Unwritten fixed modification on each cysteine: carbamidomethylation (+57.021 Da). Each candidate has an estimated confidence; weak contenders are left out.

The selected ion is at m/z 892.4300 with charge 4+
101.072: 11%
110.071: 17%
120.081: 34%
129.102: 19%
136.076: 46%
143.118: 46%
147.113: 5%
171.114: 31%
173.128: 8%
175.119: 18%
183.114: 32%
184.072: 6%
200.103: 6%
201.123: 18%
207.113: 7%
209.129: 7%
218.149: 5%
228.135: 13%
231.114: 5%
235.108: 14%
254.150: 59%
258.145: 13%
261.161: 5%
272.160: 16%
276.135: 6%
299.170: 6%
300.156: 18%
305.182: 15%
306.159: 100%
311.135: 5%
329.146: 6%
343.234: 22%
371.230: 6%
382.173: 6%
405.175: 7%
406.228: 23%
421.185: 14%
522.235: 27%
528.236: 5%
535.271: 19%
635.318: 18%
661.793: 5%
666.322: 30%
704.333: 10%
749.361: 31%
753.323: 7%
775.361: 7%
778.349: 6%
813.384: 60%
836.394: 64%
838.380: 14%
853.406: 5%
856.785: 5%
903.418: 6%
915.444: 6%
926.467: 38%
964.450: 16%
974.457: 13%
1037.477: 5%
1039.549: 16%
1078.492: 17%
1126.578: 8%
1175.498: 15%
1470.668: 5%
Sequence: LSAVQFMLNNHTSEHFSFLGINNQSNLTDMR as its M+1 isotope
Conf.: probable
Other contenders: -
Mods: none
Chemical formula: C154H237N45O49S2
Matched intensity: 53%
Measured neutral mass: 3565.691 Da (M+1 peak)
Residues whose order the peaks leave open: L1-S2, Q5-N22
Annotation:
306.159  y2
836.394  y7
254.150  b3-H2O
120.081  imm(F)
183.114  b2-H2O
749.361  y6
522.235  y4
343.234  a4
635.318  y5
175.119  y1
201.123  b2
110.071  imm(H)
1078.492  y9
272.160  b3
964.450  y8
421.185  y3
235.108  FS internal
228.135  VQ internal
258.145  SAV internal
101.072  imm(Q)
173.128  a2
207.113  FS-CO internal
371.230  b4
299.170  AVQ internal
382.173  FSF internal
276.135  QF internal
1037.477  b18-NH3++
261.161  FL internal
Apparently also in the isolation window: AVEFQEAQAYADDNSLLFMETSAK, 3+, precursor 893.41. Ions: y1 147.113, b2 171.114, y2 218.149, b3 300.156, y3 305.182, y4 406.228, y5 535.271, b7 775.361, y7 813.384, b8 903.418, y8 926.467, b9 974.457, y9 1039.549, y10 1126.578, y13 1470.668

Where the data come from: Organism: Homo sapiens. Sample conditions: material: ejaculated spermatozoa. Proteolysis: trypsin. The fragments were produced by HCD.